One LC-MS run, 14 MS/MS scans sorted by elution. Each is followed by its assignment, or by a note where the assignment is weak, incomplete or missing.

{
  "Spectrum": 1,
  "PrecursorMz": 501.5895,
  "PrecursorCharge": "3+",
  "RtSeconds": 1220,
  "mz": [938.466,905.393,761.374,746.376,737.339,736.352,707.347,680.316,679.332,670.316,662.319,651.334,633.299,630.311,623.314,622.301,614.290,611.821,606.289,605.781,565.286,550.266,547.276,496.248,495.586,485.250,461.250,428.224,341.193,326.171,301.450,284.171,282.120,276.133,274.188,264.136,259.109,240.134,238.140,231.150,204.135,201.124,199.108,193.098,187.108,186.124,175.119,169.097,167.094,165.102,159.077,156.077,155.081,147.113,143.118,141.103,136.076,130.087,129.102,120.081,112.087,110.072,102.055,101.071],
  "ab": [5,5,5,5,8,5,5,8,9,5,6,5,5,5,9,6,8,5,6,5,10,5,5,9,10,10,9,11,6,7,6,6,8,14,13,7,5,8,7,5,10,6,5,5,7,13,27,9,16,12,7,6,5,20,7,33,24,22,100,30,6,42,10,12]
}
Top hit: (cam)-KFQYTVNHSGHK
Confidence in the match: 50%
Close rivals: K(cam)FQYTVNHSGHK (25%)
Explained peaks for the leading candidate: 101.071 -> imm. Q; 110.072 -> imm. H; 120.081 -> imm. F; 129.102 -> y1-H2O; 130.087 -> y1-NH3; 136.076 -> imm. Y; 147.113 -> y1; 186.124 -> b1; 282.120 -> int HSG; 284.171 -> y2; 341.193 -> y3; 428.224 -> y4; 461.250 -> b3; 495.586 -> p-H2O+++; 547.276 -> y5-H2O; 565.286 -> y5; 670.316 -> b11-NH3++; 679.332 -> y6; 707.347 -> b5-H2O; 761.374 -> y7-NH3; 938.466 -> b7

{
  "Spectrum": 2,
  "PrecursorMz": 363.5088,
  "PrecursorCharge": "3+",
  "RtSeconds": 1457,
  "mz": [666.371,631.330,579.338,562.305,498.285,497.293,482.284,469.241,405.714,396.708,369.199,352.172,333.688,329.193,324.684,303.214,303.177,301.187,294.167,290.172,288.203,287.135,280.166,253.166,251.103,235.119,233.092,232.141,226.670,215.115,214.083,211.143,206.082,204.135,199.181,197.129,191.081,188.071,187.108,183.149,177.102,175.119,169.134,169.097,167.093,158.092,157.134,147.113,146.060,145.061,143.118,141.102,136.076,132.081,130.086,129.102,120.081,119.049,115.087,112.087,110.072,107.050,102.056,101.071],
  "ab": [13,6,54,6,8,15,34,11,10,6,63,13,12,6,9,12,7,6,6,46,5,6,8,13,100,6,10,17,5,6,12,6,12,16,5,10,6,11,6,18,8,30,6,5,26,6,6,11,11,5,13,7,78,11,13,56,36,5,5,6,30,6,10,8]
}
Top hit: DYGSSPLH(cam)R
Confidence in the match: 75%
Explained peaks: 110.072 -> imm. H; 112.087 -> imm. R-NH3; 136.076 -> imm. Y; 145.061 -> int GS; 158.092 -> y1-NH3; 175.119 -> y1; 183.149 -> int PL-CO; 211.143 -> int PL; 251.103 -> a2; 290.172 -> y4++; 324.684 -> y5-H2O++; 333.688 -> y5++; 352.172 -> y2-NH3; 369.199 -> y2; 396.708 -> y7-H2O++; 405.714 -> y7++; 482.284 -> y3; 562.305 -> y4-NH3; 579.338 -> y4; 666.371 -> y5

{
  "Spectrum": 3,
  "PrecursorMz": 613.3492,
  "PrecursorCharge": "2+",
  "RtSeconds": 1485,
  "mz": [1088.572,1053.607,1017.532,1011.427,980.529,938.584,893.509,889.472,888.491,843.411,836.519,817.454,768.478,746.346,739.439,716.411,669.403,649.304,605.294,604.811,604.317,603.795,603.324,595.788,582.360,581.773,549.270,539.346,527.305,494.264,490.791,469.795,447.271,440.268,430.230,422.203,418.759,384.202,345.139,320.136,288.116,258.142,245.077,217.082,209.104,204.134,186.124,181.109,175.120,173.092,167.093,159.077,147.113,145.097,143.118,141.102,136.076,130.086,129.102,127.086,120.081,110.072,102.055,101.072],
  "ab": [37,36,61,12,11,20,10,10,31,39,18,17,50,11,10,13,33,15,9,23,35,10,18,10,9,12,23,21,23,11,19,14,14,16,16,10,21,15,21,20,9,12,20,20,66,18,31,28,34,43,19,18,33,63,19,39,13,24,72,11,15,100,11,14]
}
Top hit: TADGIVSH(cam)LKK
Confidence in the match: 55%
Close rivals: TADGIVSHLK(cam)K (15%)
Explained peaks for the leading candidate: 110.072 -> imm. H; 129.102 -> y1-H2O; 130.086 -> y1-NH3; 145.097 -> a2; 147.113 -> y1; 173.092 -> b2; 288.116 -> b3; 345.139 -> b4; 469.795 -> y8++; 527.305 -> y9++; 669.403 -> y5; 768.478 -> y6; 938.584 -> y8; 1053.607 -> y9

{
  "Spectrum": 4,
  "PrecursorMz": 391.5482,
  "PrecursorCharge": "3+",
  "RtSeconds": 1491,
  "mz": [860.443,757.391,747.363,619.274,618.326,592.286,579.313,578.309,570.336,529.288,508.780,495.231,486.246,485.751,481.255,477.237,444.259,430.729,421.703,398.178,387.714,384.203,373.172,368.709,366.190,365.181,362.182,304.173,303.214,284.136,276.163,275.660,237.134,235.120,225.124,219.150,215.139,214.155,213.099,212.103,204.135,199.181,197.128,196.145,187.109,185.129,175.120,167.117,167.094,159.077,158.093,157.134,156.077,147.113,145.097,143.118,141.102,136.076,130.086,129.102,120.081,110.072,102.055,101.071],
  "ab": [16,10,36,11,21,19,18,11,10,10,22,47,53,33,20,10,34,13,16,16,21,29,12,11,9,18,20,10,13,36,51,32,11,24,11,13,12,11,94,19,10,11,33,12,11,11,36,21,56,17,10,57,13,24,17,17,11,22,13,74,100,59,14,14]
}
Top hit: ALQLEE(cam)ERK
Confidence in the match: 40%
Close rivals: ALQLEEE(cam)RK (35%)
Explained peaks for the leading candidate: 101.071 -> imm. Q; 102.055 -> imm. E; 129.102 -> y1-H2O; 130.086 -> y1-NH3; 147.113 -> y1; 157.134 -> a2; 167.117 -> b2-H2O; 185.129 -> b2; 303.214 -> y2; 365.181 -> y5-H2O++; 430.729 -> y6++; 485.751 -> y7-H2O++; 486.246 -> y7-NH3++; 618.326 -> y4; 747.363 -> y5; 860.443 -> y6

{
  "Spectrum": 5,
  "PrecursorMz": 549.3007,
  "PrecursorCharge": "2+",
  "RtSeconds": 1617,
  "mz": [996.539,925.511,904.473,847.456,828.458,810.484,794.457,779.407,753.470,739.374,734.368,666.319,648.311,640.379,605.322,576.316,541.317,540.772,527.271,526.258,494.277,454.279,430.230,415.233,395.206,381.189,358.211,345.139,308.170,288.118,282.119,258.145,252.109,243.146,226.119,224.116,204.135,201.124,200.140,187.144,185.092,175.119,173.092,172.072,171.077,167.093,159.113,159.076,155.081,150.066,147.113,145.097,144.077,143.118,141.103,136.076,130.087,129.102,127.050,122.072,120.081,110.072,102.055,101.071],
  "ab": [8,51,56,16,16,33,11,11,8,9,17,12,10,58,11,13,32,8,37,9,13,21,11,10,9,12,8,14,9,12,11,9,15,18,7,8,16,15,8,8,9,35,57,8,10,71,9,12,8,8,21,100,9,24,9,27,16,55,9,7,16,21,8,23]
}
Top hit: TADGIVSH(cam)LK
Confidence in the match: 75%
Explained peaks: 110.072 -> imm. H; 129.102 -> y1-H2O; 130.087 -> y1-NH3; 145.097 -> a2; 147.113 -> y1; 155.081 -> b2-H2O; 173.092 -> b2; 288.118 -> b3; 345.139 -> b4; 381.189 -> int VSH(cam); 395.206 -> int SH(cam)L; 454.279 -> y3; 494.277 -> int IVSH(cam); 541.317 -> y4; 640.379 -> y5; 753.470 -> y6; 810.484 -> y7; 925.511 -> y8; 996.539 -> y9

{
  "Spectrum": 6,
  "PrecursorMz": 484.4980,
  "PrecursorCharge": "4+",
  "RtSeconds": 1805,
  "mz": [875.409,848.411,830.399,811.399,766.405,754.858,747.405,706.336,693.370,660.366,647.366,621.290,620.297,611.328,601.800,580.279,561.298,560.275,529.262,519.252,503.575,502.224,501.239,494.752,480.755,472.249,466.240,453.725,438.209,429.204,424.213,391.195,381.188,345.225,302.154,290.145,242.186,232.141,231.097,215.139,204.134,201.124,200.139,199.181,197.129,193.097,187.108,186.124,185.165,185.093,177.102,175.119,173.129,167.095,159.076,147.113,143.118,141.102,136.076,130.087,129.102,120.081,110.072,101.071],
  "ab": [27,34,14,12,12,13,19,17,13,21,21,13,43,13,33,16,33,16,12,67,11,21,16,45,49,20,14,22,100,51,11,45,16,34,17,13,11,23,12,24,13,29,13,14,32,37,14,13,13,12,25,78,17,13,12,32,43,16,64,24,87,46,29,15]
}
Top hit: (cam)-THGIHASNIVDLTQTDR
Confidence in the match: 85%
Precursor error: +1.2 ppm
Explained peaks: 101.071 -> imm. Q; 110.072 -> imm. H; 159.076 -> b1; 175.119 -> y1; 290.145 -> y2; 302.154 -> b5++; 381.188 -> b7++; 391.195 -> y3; 429.204 -> b8-H2O++; 438.209 -> b8++; 466.240 -> b4; 494.752 -> b9++; 501.239 -> y4-H2O; 502.224 -> y4-NH3; 519.252 -> y4; 601.800 -> b11++; 620.297 -> y5; 830.399 -> y7-H2O; 848.411 -> y7; 875.409 -> b8

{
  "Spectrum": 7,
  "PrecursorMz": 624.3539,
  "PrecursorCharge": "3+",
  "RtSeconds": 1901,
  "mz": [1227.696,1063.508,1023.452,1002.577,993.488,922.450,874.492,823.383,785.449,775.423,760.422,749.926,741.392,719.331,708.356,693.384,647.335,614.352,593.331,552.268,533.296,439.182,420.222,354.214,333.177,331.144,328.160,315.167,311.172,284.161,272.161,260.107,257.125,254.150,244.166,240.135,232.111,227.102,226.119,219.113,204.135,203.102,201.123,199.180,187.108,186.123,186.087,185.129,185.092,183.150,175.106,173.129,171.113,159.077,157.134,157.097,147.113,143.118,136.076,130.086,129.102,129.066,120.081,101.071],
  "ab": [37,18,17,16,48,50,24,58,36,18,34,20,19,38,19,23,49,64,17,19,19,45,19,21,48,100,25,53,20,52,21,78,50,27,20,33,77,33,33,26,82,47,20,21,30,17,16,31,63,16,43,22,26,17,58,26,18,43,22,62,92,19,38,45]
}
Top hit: TTVALSAPQKVELTVE(cam)K
Confidence in the match: 75%
Explained peaks: 101.071 -> imm. Q; 129.102 -> y1-H2O; 130.086 -> y1-NH3; 147.113 -> y1; 175.106 -> a2; 185.092 -> b2-H2O; 203.102 -> b2; 254.150 -> int TVA-H2O; 272.161 -> int TVA; 284.161 -> b3-H2O; 315.167 -> y2-H2O; 333.177 -> y2; 354.214 -> int PQK; 533.296 -> y4; 614.352 -> y10++; 693.384 -> y12++; 749.926 -> y13++; 775.423 -> y6; 785.449 -> y14++; 874.492 -> y7; 1002.577 -> y8; 1227.696 -> y10

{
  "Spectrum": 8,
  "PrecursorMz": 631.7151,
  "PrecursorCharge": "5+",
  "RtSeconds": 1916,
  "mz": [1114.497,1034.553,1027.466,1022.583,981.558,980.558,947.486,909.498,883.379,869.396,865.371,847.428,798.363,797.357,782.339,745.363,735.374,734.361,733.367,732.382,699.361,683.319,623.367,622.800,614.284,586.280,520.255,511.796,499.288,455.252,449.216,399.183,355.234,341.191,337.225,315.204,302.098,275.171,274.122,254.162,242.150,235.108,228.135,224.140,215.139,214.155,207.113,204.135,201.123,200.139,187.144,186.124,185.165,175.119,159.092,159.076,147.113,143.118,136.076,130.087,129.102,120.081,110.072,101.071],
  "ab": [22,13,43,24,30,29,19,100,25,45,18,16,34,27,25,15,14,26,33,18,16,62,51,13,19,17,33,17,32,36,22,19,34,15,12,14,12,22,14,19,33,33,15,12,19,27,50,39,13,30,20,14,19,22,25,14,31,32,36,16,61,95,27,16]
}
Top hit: RPSPNDDTLDEGVGLVHSSTAAEH(cam)IPSPAK
Confidence in the match: 15%
Close rivals: RPSPNDDTLDEGVGLVH(cam)SSTAAEHIPSPAK (10%); RPSPNDDTLDEGVGLVHSSTAAE(cam)HIPSPAK (5%)
Explained peaks for the leading candidate: 110.072 -> imm. H; 129.102 -> y1-H2O; 130.087 -> y1-NH3; 147.113 -> y1; 200.139 -> y2-H2O; 201.123 -> y2-NH3; 254.162 -> b2; 315.204 -> y3; 341.191 -> b3; 499.288 -> y5; 745.363 -> y14++; 782.339 -> b7; 865.371 -> b8-H2O; 883.379 -> b8

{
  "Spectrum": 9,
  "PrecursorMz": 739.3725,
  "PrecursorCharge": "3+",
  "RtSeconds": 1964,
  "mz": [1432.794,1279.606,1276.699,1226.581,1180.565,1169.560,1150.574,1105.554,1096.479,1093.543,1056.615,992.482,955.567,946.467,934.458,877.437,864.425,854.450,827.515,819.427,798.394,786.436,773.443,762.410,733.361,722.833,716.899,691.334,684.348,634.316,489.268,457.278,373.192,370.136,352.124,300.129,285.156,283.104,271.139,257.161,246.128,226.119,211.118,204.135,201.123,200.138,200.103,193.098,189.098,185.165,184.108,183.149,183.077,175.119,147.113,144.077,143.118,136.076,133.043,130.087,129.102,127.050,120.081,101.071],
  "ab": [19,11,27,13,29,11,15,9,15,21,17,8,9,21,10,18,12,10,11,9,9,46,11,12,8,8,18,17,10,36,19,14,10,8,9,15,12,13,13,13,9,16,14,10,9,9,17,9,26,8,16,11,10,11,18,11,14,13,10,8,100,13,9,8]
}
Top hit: ARPFPDGLAE(cam)DIDKGEVSSR
Confidence in the match: 30%
Explained peaks: 120.081 -> imm. F; 175.119 -> y1; 211.118 -> b2-NH3; 373.192 -> y7-NH3++; 634.316 -> y6; 684.348 -> b6; 733.361 -> p-H2O+++; 762.410 -> y7; 854.450 -> b8; 877.437 -> y8; 934.458 -> b17++; 1093.543 -> b10-H2O; 1105.554 -> y10; 1226.581 -> b11

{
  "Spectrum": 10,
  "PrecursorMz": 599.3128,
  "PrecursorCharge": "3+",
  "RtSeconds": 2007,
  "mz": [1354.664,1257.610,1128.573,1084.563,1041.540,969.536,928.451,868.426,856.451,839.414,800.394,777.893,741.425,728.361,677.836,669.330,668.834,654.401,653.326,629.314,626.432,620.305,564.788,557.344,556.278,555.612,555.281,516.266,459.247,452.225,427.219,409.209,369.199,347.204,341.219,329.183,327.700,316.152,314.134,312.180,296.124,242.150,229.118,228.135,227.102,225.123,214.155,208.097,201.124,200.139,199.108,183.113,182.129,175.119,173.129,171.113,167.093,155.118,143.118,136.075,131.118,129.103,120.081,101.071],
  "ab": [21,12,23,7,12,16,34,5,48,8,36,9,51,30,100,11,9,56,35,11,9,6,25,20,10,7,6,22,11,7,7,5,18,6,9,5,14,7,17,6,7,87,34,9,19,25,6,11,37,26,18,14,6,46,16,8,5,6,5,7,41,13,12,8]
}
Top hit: IQVTPESLQFHFH(cam)R
Confidence in the match: 65%
Close rivals: IQVTPESLQFH(cam)FHR (10%)
Explained peaks for the leading candidate: 101.071 -> imm. Q; 120.081 -> imm. F; 171.113 -> int TP-CO; 173.129 -> int VT-CO; 175.119 -> y1; 183.113 -> int VT-H2O; 199.108 -> int TP; 200.139 -> int QV-CO; 201.124 -> int VT; 214.155 -> a2; 225.123 -> b2-NH3; 227.102 -> int PE; 228.135 -> int QV; 242.150 -> b2; 296.124 -> int PES-H2O; 314.134 -> int PES; 329.183 -> int QVT; 341.219 -> b3; 369.199 -> y2; 427.219 -> int VTPE; 516.266 -> y3; 555.281 -> int PESLQ; 556.278 -> y8-NH3++; 564.788 -> y8++; 620.305 -> y9-H2O++; 629.314 -> y9++; 653.326 -> y4; 668.834 -> y10-H2O++; 669.330 -> y10-H2O++ iso1; 677.836 -> y10++; 728.361 -> y11++; 777.893 -> y12++; 800.394 -> y5; 928.451 -> y6; 1041.540 -> y7; 1128.573 -> y8; 1257.610 -> y9; 1354.664 -> y10

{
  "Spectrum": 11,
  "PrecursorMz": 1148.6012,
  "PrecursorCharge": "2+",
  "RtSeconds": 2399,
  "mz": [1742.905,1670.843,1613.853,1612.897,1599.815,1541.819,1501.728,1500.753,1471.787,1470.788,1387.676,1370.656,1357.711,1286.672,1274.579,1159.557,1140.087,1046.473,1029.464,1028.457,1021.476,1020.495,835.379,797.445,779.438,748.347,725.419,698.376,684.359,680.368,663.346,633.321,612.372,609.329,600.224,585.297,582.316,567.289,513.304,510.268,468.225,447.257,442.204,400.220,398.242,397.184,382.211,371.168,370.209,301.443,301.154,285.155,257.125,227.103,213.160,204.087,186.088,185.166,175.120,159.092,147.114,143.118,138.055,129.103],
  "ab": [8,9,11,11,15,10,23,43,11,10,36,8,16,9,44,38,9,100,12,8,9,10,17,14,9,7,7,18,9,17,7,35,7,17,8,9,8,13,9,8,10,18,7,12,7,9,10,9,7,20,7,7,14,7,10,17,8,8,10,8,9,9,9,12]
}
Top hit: GQNAALEAAIAD(cam)AEQRGELAIK
Confidence in the match: 15%
Close rivals: GQNAALEAAIADAE(cam)QRGELAIK (15%); GQNAALEAAIADAEQRGE(cam)LAIK (10%)
Explained peaks for the leading candidate: 129.103 -> y1-H2O; 147.114 -> y1; 186.088 -> b2; 371.168 -> b4; 442.204 -> b5; 612.372 -> y6-H2O; 1140.087 -> p-NH3++; 1286.672 -> y11; 1357.711 -> y12; 1470.788 -> y13; 1471.787 -> y13 iso1; 1541.819 -> y14; 1612.897 -> y15

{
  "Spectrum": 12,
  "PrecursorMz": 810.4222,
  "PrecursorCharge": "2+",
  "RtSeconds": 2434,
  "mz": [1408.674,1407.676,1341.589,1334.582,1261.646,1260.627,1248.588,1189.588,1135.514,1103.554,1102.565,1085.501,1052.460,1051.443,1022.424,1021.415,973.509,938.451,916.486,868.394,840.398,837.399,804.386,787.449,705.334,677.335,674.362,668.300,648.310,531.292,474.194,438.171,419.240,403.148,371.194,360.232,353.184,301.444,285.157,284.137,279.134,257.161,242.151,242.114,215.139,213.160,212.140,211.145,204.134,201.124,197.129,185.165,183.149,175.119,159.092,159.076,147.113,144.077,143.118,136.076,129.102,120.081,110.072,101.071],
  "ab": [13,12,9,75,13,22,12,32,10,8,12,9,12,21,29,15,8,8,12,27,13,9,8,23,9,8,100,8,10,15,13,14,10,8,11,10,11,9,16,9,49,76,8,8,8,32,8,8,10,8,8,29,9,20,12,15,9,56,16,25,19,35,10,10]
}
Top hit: VLFASEE(cam)IPASPFR
Confidence in the match: 40%
Close rivals: VLFASE(cam)EIPASPFR (35%)
Explained peaks for the leading candidate: 120.081 -> imm. F; 175.119 -> y1; 185.165 -> a2; 213.160 -> b2; 353.184 -> int PASP; 360.232 -> b3; 403.148 -> int SEE(cam); 419.240 -> y3; 674.362 -> y6; 787.449 -> y7; 973.509 -> y8; 1102.565 -> y9; 1189.588 -> y10; 1260.627 -> y11; 1407.676 -> y12; 1408.674 -> y12 iso1

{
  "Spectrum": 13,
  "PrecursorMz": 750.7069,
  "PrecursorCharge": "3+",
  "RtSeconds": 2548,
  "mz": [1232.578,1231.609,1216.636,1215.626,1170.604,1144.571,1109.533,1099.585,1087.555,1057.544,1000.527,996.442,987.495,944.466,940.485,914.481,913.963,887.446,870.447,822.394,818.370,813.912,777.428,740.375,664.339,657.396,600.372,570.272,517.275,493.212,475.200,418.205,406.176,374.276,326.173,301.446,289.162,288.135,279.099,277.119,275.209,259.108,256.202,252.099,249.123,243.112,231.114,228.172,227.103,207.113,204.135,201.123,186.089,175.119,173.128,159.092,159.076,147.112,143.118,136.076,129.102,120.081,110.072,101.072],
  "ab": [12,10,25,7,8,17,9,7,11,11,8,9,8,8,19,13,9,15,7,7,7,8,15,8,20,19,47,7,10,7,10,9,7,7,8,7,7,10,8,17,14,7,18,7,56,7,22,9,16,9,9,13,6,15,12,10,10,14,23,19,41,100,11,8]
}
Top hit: EFFSLFDH(cam)AVLGDDPEVKK
Confidence in the match: 45%
Close rivals: EFFSLFD(cam)HAVLGDDPEVKK (25%)
Explained peaks for the leading candidate: 110.072 -> imm. H; 120.081 -> imm. F; 129.102 -> y1-H2O; 147.112 -> y1; 173.128 -> int SL-CO; 201.123 -> int SL; 227.103 -> int PE; 228.172 -> int VK; 249.123 -> a2; 259.108 -> b2-H2O; 275.209 -> y2; 277.119 -> b2; 326.173 -> int PEV; 374.276 -> y3; 406.176 -> b3-H2O; 493.212 -> b4-H2O; 600.372 -> y5; 740.375 -> y13++; 813.912 -> y14++; 870.447 -> y15++; 887.446 -> y8; 913.963 -> y16++; 987.495 -> y17++; 1000.527 -> y9; 1099.585 -> y10; 1232.578 -> b10-H2O

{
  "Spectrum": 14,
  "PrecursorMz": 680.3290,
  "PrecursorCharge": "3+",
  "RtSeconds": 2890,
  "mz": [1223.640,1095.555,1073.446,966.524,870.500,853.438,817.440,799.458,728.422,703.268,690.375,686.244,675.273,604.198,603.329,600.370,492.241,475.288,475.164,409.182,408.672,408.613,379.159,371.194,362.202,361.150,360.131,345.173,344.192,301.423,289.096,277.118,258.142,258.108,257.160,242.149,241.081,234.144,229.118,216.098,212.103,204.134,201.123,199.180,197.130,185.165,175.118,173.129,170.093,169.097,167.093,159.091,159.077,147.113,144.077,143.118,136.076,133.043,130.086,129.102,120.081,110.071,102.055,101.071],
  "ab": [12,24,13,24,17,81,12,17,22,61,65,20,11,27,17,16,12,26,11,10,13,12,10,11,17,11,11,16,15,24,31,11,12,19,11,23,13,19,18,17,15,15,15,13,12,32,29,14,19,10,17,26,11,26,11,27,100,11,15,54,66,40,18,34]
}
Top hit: (carb)-NMADEVIQEIYSQIQSK
Confidence in the match: 85%
Precursor error: -1.2 ppm
From protein: Transketolase (TKT, A0A9L0SW60)
Explained peaks: 101.071 -> imm. Q; 102.055 -> imm. E; 129.102 -> y1-H2O; 130.086 -> y1-NH3; 136.076 -> imm. Y; 147.113 -> y1; 201.123 -> int EV-CO; 216.098 -> int SQ; 229.118 -> int EV; 234.144 -> y2; 242.149 -> int IQ; 258.108 -> int QE; 289.096 -> b2; 344.192 -> y3-H2O; 345.173 -> y3-NH3; 360.131 -> b3; 361.150 -> int YSQ-H2O; 362.202 -> y3; 371.194 -> int IQE; 379.159 -> int YSQ; 475.164 -> b4; 475.288 -> y4; 492.241 -> int IYSQ; 604.198 -> b5; 675.273 -> a6; 686.244 -> b6-NH3; 690.375 -> y6; 703.268 -> b6; 853.438 -> y7; 966.524 -> y8; 1073.446 -> b9; 1095.555 -> y9; 1223.640 -> y10

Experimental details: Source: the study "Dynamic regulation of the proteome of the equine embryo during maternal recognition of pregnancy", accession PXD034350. The sample material stems from Equus caballus. Conditions of this sample: material: embryo (conceptus). Digestion enzyme: trypsin. MS instrument: Q Exactive HF | fragmentation: HCD.